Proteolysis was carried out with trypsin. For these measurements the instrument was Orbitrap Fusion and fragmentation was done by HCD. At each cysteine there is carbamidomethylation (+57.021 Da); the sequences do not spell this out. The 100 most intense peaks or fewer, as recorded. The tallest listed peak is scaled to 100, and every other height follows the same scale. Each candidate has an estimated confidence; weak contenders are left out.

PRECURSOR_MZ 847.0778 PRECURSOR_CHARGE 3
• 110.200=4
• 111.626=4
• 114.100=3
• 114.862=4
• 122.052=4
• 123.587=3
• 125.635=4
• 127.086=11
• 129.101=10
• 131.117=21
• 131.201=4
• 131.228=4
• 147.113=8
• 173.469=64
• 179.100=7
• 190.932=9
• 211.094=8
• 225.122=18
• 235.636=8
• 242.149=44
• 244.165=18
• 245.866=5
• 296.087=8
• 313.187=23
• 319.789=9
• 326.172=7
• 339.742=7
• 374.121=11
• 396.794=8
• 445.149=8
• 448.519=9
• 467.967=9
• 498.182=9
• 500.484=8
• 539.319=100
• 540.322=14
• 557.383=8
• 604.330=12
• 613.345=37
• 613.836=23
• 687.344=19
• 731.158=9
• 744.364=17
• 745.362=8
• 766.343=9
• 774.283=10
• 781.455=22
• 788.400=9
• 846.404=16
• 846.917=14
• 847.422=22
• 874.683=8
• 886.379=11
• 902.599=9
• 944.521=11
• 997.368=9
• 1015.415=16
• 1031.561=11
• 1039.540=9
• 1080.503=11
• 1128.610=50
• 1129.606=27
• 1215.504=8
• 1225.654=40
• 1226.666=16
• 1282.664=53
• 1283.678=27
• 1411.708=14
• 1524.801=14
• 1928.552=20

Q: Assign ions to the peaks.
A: y1-H2O = 129.10, y1 = 147.11, b2-NH3 = 225.12, b2 = 242.15, y2 = 244.17, b3 = 313.19, internal-DEE = 374.12, y5 = 539.32, y5 isotope = 540.32, y10-H2O^2+ = 604.33, internal-PPSYK[+114.0429] = 687.34, y6 = 781.46, b8 = 886.38, y7 = 944.52, b9 = 1015.42, y8 = 1031.56, y9 = 1128.61, y9 isotope = 1129.61, y10 = 1225.65, y10 isotope = 1226.67, y11 = 1282.66, y11 isotope = 1283.68, y12 = 1411.71, y13 = 1524.80

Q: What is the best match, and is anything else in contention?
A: LQAADEEEELEGPPSYK[+114.0429]PPTPK, confident

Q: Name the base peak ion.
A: What appears at m/z 539.319 is y5, namely the last 5 residues (PPTPK), charge 1+.

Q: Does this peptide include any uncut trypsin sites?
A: Missed cleavages: none.